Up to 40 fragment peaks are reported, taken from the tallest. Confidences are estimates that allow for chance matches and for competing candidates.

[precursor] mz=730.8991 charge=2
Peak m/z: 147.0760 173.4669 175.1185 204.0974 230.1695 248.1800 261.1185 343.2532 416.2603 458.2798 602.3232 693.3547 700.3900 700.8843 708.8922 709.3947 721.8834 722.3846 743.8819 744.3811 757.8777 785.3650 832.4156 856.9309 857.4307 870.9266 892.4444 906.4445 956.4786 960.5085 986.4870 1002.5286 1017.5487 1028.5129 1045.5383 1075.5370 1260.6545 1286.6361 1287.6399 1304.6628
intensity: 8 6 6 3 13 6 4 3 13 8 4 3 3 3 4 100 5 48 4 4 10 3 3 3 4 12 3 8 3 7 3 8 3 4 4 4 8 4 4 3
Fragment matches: 175.12 [y1] | 230.17 [whole tag] | 343.25 [b1] | 416.26 [y3] | 722.38 [prec-NH3^2] | 956.48 [y9-H2O] | 1045.54 [b9]
Leading candidate: (+229.16)-ISGDASVADQIR (highly likely)
PTMs: a TMT 6/10/11-plex tag on the N-terminus; Elemental formula: C58[13C]4H106N17[15N]O22; Mass error: +0.2 ppm; Matched intensity: 26%; Cleavages seen: 3 of 11

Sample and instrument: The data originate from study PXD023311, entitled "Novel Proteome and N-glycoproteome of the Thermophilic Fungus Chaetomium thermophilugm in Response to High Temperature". Taxonomy: Thermochaetoides thermophila. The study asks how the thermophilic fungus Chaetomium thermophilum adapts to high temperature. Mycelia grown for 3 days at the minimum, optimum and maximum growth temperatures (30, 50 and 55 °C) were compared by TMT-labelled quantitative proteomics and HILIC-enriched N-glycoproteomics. Recorded for this sample: strain: CGMCC 3.17990; material: mycelium; medium: CCM medium; time: 3 days growth; temperature: 30, 50 and 55 °C mixed in one TMT set; fraction: 1. The proteins underwent trypsin digestion. Fragmentation by HCD; spectra measured on Q Exactive Plus.